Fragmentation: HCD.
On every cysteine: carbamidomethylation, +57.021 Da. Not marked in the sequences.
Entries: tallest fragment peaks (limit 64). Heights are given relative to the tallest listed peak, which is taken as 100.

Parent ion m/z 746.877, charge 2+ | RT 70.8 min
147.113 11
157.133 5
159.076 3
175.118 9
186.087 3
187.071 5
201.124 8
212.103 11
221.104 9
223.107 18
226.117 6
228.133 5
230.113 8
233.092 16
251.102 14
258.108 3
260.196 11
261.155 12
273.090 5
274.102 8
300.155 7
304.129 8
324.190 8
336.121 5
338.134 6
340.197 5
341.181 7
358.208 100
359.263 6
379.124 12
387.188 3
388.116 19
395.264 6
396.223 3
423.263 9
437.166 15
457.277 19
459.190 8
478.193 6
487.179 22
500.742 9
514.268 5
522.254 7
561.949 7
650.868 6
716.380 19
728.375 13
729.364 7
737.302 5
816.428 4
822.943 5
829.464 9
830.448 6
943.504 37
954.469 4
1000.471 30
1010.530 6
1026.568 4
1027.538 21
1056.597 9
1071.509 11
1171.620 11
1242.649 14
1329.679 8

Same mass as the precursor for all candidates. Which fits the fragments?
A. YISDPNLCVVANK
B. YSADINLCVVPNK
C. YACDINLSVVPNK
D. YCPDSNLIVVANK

Answer: B, YSADINLCVVPNK.

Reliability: confident, 99%
Labelled peaks:
- y1, 147.113
- SA internal, 159.076
- AD internal, 187.071
- PN internal, 212.103
- a2, 223.107
- IN internal, 228.133
- b2-H2O, 233.092
- b2, 251.102
- y2, 261.155
- SAD internal, 274.102
- ADI internal, 300.155
- b3-H2O, 304.129
- y3-H2O, 340.197
- y3-NH3, 341.181
- y3, 358.208
- SADI internal, 387.188
- b4, 437.166
- y4, 457.277
- y6, 716.380
- y7, 829.464
- y8, 943.504
- y9, 1056.597
- y10, 1171.620
- y11, 1242.649
- y12, 1329.679